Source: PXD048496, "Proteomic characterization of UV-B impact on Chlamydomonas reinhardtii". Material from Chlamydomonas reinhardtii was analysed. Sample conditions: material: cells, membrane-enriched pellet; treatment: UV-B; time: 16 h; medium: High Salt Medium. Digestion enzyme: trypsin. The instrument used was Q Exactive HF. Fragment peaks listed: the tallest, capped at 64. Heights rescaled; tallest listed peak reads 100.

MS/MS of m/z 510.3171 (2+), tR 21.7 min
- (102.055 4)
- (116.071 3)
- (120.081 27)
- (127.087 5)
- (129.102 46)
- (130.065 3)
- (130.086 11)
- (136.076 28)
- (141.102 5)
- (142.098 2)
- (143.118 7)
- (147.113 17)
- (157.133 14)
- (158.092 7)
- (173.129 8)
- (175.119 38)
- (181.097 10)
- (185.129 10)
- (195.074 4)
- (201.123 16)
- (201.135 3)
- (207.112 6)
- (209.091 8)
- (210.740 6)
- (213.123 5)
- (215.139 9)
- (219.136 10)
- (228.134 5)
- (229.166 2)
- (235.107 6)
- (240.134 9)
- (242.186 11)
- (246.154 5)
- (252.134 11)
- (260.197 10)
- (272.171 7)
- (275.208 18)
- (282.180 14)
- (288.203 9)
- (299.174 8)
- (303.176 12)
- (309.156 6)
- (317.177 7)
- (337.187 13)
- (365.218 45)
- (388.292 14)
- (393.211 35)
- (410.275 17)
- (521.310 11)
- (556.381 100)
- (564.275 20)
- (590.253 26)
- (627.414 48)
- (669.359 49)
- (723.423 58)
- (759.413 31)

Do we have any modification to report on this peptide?
Yes, it is modified: cyclisation to pyroglutamate on the N-terminus.

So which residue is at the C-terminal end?
Lysine [K].

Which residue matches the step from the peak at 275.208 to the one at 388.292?
gap=113.084; residue=leucine or isoleucine (L/I); residue mass=113.084

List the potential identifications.
(pyro)-QPALAPALKK
P(correct): 99%
Other contenders: none close

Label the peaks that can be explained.
556.381 → y(5)
627.414 → y(6)
129.102 → y(1)-H2O
365.218 → a(4)
393.211 → b(4)
275.208 → y(2)
410.275 → internal PALK
147.113 → y(1)
282.180 → internal PAL
388.292 → y(3)
252.134 → a(3)
130.086 → y(1)-NH3
521.310 → internal PALAPA
181.097 → a(2)
240.134 → internal APA
209.091 → b(2)

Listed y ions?
y1, y2, y3, y5 and y6.

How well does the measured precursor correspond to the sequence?
Using the theoretical m/z of 510.3160, one obtains an error of +2.1 ppm.